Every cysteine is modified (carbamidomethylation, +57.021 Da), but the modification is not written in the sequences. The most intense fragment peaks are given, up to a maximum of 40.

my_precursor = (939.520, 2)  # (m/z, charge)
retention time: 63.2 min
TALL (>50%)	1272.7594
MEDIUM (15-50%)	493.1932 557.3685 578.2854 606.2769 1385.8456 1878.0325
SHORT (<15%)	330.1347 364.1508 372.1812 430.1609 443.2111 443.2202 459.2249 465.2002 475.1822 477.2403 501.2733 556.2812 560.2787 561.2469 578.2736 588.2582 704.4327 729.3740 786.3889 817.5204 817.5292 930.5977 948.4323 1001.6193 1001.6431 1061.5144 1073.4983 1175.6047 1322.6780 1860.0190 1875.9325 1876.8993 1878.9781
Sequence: YAEELPSSALLFPLSLK
Certainty: 0.99
Mods: none
Formula: C89H140N18O26
Monoisotopic mass: 1877.0186 Da
Intensity explained: 75%
Bond coverage: 8 of 16
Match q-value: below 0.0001
Fragment annotation:
- 364.15: b3+
- 443.21: int. AEEL
- 465.20: a4+
- 475.18: b4-H2O+
- 493.19: b4+
- 557.37: y5+
- 578.29: a5+
- 606.28: b5+
- 704.43: y6+
- 817.52: y7+
- 930.60: y8+
- 948.43: b9+
- 1001.64: y9+
- 1061.51: b10+
- 1272.76: y12+
- 1385.85: y13+
- 1878.03: prec+

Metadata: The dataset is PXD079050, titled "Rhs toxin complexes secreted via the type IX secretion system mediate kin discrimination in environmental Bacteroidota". The sample was taken from Chryseobacterium nematophagum. Sample conditions: material: culture supernatant (secreted proteins); time: overnight culture; extract: TCA precipitation. Enzyme: trypsin. Instrument | timsTOF HT.